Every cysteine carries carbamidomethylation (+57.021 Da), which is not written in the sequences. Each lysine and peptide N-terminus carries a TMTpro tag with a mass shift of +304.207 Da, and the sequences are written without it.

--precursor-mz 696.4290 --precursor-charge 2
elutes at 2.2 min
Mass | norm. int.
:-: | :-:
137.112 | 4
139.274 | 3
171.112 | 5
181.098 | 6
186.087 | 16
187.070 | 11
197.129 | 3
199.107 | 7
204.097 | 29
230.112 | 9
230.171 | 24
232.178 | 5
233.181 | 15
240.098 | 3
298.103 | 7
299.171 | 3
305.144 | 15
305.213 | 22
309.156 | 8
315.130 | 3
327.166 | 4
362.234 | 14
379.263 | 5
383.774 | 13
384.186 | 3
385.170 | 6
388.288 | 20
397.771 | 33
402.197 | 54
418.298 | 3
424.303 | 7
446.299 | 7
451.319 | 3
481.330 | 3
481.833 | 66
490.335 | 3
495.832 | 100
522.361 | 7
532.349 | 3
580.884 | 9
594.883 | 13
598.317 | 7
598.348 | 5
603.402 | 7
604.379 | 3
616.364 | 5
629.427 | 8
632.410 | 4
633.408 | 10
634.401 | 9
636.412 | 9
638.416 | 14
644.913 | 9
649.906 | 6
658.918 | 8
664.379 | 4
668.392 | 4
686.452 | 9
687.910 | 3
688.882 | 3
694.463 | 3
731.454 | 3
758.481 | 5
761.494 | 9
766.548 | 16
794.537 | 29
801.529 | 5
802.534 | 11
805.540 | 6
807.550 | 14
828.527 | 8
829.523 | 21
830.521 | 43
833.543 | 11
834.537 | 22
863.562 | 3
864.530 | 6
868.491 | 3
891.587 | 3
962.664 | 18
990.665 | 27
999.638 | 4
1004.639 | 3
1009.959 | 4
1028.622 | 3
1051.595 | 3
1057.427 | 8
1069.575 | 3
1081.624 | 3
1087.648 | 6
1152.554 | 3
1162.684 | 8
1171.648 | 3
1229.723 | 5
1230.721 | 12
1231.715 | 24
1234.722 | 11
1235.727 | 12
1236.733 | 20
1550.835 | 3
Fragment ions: y2-H2O = 186.087, y2-NH3 = 187.070, y2 = 204.097, y3 = 305.144, intact tag = 305.213, int(PTQ-H2O) = 309.156, int(PTQ) = 327.166, b1 = 362.234, y4-H2O = 384.186, y4-NH3 = 385.170, y4 = 402.197, b4²⁺ = 495.832, b6²⁺ = 594.883, y6 = 598.317, int(KPV) = 629.427, b7-H2O²⁺ = 649.906, b7²⁺ = 658.918, precursor-NH3²⁺ = 687.910, a2 = 766.548, b2 = 794.537, b3 = 891.587, a4 = 962.664, b4 = 990.665
Candidate peptides:
* GKPVPTQG (almost certain)
Modifications: only the fixed ones | Molecular formula: C50[13C]14H108N12[15N]4O17 | Monoisotopic mass: 1390.8429 Da | Precursor mass error: +0.4 ppm | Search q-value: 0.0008 | Source protein: 2',3'-cyclic-nucleotide 3'-phosphodiesterase (CNP, P09543) | Residues: 401-408 | Observed mass: 1390.843 Da | Order not shown by the fragments: none

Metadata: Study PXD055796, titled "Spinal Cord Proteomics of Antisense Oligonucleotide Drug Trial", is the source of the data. The sample is from Homo sapiens. The proteins underwent trypsin digestion. MS/MS on Orbitrap Astral, fragmentation by HCD.